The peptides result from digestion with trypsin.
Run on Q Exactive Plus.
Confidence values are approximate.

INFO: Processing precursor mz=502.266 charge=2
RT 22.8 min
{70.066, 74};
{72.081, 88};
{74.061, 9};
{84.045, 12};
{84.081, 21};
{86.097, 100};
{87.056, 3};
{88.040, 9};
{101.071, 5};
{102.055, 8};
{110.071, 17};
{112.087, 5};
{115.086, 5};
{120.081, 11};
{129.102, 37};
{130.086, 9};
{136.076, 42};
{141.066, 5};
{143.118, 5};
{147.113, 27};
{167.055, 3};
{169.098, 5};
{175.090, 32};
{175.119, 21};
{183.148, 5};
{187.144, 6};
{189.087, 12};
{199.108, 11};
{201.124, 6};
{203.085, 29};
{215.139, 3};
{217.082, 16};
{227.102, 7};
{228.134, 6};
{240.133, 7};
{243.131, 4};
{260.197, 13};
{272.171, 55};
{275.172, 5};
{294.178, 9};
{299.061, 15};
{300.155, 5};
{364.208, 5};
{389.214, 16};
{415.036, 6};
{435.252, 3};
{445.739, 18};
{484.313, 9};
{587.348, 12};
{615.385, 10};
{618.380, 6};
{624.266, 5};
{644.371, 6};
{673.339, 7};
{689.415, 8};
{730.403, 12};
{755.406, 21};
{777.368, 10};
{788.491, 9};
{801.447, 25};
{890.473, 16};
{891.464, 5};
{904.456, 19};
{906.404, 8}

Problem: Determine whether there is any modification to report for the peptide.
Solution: No modifications to list.

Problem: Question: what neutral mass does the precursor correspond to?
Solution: The value is 1002.517 Da, the product of (m/z − 1.00728) and 2.

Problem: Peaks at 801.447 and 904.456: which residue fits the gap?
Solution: The separation is 103.009, consistent with cysteine (C) at residue mass 103.009.

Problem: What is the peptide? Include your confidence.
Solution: VCADLINGAK (99%)

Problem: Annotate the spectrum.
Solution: 86.097 [L/I immonium], 72.081 [V immonium], 129.102 [y1-H2O+], 175.090 [a2+], 203.085 [b2+], 147.113 [y1+], 801.447 [y8+], 84.081 [K-NH3 immonium], 904.456 [y9+], 389.214 [y4+], 730.403 [y7+], 615.385 [y6+], 88.040 [D immonium], 130.086 [y1-NH3+], 201.124 [y2-NH3+], 300.155 [internal ADL], 275.172 [y3+], 87.056 [N immonium]